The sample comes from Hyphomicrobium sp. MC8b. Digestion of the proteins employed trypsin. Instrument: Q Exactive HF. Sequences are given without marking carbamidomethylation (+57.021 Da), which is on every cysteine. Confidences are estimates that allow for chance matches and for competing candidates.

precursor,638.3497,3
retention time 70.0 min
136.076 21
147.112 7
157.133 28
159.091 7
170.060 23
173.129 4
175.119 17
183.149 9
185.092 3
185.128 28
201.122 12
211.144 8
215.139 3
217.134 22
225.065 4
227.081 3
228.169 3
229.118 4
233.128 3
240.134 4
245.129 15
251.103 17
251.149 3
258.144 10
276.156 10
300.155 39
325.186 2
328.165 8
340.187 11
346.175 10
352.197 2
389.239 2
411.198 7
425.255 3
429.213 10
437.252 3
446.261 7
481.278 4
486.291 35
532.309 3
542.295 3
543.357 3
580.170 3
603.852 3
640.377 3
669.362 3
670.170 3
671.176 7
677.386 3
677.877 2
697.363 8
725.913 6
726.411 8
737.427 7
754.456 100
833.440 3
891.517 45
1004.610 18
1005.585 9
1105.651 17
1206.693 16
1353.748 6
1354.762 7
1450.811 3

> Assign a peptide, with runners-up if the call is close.
IADYPFTTLHPNLGVVR, very strong

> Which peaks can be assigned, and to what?
immonium Y = 136.076, a2 = 157.133, y1 = 175.119, b2 = 185.128, internal-TL = 215.139, internal-PF-28 = 217.134, internal-PF = 245.129, internal-LH = 251.149, b3 = 300.155, internal-PNL = 325.186, internal-PFT-18 = 328.165, internal-PFT = 346.175, internal-TLH = 352.197, y8^2 = 446.261, internal-PNLGV = 481.278, y5 = 543.357, y11^2 = 603.852, y6-17 = 640.377, y12^2 = 677.386, internal-PFTTLH = 697.363, y13^2 = 725.913, y13^2 iso1 = 726.411, y7-17 = 737.427, y7 = 754.456, y8 = 891.517, y9 = 1004.610, y10 = 1105.651, y11 = 1206.693, y12 = 1353.748, y12 iso1 = 1354.762, y13 = 1450.811

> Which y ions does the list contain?
y1, y5, y7, y8, y9, y10, y11, y12 and y13.

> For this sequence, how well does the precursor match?
theoretical_mz=638.3475; error=+3.4 ppm.